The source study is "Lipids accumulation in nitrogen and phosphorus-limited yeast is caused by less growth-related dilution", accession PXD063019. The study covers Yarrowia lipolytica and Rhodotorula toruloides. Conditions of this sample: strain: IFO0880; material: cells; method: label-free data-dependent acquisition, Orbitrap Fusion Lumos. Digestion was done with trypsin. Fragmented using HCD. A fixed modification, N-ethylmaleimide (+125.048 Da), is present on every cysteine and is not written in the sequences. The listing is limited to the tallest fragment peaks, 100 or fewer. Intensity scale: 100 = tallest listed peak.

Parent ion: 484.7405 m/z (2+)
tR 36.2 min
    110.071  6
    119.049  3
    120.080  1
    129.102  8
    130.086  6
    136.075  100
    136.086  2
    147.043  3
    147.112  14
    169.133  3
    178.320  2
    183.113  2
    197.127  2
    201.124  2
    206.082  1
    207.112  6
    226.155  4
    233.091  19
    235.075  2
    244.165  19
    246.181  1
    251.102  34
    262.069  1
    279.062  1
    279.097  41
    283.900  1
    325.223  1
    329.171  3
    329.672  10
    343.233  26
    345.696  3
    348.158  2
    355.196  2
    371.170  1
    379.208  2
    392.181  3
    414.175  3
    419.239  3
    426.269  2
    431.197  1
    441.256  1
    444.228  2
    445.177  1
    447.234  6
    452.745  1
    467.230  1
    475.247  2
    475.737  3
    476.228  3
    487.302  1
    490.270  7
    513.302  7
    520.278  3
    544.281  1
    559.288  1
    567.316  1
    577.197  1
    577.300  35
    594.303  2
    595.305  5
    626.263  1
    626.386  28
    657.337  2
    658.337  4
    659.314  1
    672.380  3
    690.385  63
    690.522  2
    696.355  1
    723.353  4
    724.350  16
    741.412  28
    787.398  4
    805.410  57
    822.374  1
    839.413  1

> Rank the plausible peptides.
- YDLSM[Oxidation]PVK: high, 99%

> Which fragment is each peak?
y1	147.112
y2	246.181
y3	343.233
y4	490.270
y5	577.300
y6	690.385
y6(2+)	345.696
y7	805.410
b2	279.097
b3	392.181
b7	822.374
y1-H2O	129.102
y1-NH3	130.086
y3-H2O	325.223
y4-CH4SO	426.269
y5-CH4SO	513.302
y5-H2O	559.288
y6-CH4SO	626.386
y6-H2O	672.380
y7-CH4SO	741.412
y7-H2O	787.398
a2	251.102
precursor-H2O(2+)	475.737
precursor-NH3(2+)	476.228
int(PV-CO)	169.133
int(LS-H2O)	183.113
int(PV)	197.127
int(LS)	201.124
int(SM[Oxidation])	235.075
int(LSM[Oxidation])	348.158
int(SM[Oxidation]PV)	431.197
immonium Y	136.075

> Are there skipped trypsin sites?
None were missed.

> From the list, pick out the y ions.
y1, y2, y3, y4, y5, y6 and y7.

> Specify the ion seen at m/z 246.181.
Peak at m/z 246.181, assigned y2: the last 2 residues (VK), charge 1+.